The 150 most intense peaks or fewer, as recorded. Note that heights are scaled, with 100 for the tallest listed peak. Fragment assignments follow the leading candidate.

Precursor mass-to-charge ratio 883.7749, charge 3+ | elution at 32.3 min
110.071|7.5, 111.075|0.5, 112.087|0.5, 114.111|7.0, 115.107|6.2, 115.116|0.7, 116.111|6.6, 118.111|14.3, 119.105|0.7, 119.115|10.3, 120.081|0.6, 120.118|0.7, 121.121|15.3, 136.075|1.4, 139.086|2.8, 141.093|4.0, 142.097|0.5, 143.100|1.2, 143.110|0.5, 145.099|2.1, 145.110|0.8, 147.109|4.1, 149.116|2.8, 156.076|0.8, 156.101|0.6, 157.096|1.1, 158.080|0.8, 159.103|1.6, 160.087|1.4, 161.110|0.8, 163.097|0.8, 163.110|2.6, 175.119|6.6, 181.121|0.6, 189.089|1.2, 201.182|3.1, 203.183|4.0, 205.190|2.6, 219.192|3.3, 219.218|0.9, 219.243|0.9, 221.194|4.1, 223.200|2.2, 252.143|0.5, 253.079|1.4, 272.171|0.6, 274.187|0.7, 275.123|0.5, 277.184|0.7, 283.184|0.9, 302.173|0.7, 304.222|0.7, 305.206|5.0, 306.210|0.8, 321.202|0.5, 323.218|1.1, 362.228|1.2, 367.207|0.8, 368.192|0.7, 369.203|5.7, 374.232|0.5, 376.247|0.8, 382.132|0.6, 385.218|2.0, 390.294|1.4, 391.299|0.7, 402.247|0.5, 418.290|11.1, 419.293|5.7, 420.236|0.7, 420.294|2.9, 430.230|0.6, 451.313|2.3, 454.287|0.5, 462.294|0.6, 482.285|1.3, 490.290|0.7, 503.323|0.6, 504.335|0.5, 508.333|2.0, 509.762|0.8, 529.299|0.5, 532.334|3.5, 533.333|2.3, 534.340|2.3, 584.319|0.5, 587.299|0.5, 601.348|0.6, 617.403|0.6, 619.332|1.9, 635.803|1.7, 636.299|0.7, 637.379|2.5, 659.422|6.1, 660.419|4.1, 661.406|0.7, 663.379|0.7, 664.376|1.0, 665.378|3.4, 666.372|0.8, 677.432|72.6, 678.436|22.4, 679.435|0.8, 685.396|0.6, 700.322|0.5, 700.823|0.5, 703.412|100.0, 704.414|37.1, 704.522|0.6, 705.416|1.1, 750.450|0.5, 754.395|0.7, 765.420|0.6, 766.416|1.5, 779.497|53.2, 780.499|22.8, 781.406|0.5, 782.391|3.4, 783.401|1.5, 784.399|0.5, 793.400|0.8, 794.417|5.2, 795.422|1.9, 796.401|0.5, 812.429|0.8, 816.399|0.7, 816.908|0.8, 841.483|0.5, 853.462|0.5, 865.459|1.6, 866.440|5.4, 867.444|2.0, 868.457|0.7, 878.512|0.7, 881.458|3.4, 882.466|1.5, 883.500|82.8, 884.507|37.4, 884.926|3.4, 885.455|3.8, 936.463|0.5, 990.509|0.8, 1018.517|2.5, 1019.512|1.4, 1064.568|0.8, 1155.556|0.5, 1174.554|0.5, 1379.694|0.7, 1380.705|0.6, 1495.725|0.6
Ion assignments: 451.313 [y(1)] | 508.333 [y(2)] | 637.379 [y(3)] | 750.450 [y(4)] | 878.512 [y(5)] | 1064.568 [y(7)] | 1379.694 [y(9)] | 816.399 [y(11)(2+)] | 362.228 [b(1)] | 490.290 [b(2)] | 619.332 [b(3)] | 782.391 [b(4)] | 881.458 [b(5)] | 1018.517 [b(6)] | 509.762 [b(6)(2+)] | 635.803 [b(8)(2+)] | 700.322 [b(9)(2+)] | 462.294 [a(2)] | 754.395 [a(4)] | 853.462 [a(5)] | 110.071 [immonium H] | 136.075 [immonium Y] | 114.111 [tag reporter] | 115.107 [tag reporter] | 115.116 [tag reporter] | 116.111 [tag reporter] | 118.111 [tag reporter] | 119.105 [tag reporter] | 119.115 [tag reporter] | 120.118 [tag reporter] | 121.121 [tag reporter] | 111.075 [immonium H M+1] | 636.299 [b(8)(2+) M+1] | 700.823 [b(9)(2+) M+1] | 783.401 [b(4) M+1] | 784.399 [b(4) M+2] | 816.908 [y(11)(2+) M+1] | 882.466 [b(5) M+1] | 1019.512 [b(6) M+1] | 1380.705 [y(9) M+1]
Possible sequences:
1. [iTRAQ8plex]-GQEYVHHN[Deamidated]EWGEQLEGK[iTRAQ8plex]: 0.85
2. anything else: 0.15
Modifications: an iTRAQ 8-plex tag on the N-terminus, deamidation on N8 and an iTRAQ 8-plex tag on K17; Formula: C103[13C]14H173N31[15N]2O37; Error: -2.0 ppm; Share of listed intensity explained: 15%; Cleavages seen: 14 of 16; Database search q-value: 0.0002; Order not shown by the fragments: H7-N8, G11-E12

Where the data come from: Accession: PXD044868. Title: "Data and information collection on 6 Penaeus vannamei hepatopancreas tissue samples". Origin (species): Penaeus vannamei. Sample conditions: material: hepatopancreas; treatment: white spot syndrome virus infection; time: 12 h post infection. The proteins had been digested by trypsin. Tandem mass spectra were obtained on Q Exactive HF.